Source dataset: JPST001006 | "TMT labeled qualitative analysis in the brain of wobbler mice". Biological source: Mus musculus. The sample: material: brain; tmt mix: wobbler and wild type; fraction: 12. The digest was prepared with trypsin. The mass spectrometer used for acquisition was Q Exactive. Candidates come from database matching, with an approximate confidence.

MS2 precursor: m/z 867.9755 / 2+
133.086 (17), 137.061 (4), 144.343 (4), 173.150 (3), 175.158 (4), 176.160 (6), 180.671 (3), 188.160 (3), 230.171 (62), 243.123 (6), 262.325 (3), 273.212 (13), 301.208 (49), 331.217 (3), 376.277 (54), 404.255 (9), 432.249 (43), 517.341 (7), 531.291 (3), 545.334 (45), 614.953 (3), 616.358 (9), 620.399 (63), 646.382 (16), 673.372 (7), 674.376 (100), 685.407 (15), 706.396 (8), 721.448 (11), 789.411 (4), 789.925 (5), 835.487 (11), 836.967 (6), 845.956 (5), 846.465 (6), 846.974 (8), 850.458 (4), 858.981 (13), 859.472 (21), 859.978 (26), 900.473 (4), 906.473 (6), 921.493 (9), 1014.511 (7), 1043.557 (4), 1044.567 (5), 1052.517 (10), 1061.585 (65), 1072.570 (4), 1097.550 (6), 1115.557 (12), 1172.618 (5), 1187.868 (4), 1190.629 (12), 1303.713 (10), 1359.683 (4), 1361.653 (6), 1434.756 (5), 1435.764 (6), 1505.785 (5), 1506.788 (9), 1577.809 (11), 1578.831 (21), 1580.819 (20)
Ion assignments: b4 at 674.376; y7 at 1061.585; y3 at 620.399; cleaved tag at 230.171; y1 at 376.277; b1 at 301.208; b3 at 545.334; b2 at 432.249; p-NH3^2 iso1 at 859.978; p-NH3^2 at 859.472; a4 at 646.382; a1 at 273.212; p-H2O^2 at 858.981; y8 at 1190.629; b8 at 1115.557; y5 at 835.487; y4 at 721.448; y9 at 1303.713; a2 at 404.255; a3 at 517.341; b7 at 1014.511; y10 iso1 at 1435.764; b8-H2O at 1097.550; y8-H2O at 1172.618; y7-NH3 at 1044.567; y10 at 1434.756; b6 at 900.473; b10 at 1359.683; y7^2 at 531.291
ID: [TMT6plex]-AMLEPENTPFK[TMT6plex] [99%]
PTMs: a TMT 6/10/11-plex tag on the N-terminus and a TMT 6/10/11-plex tag on K11
Molecular formula: C73[13C]8H129N15[15N]2O22S
Error: -3.7 ppm
Intensity explained: 74%
Bond coverage: 8 of 10
Precursor neutral mass: 1733.936 Da
Residues the ladder does not order: P5-E6, P9-F10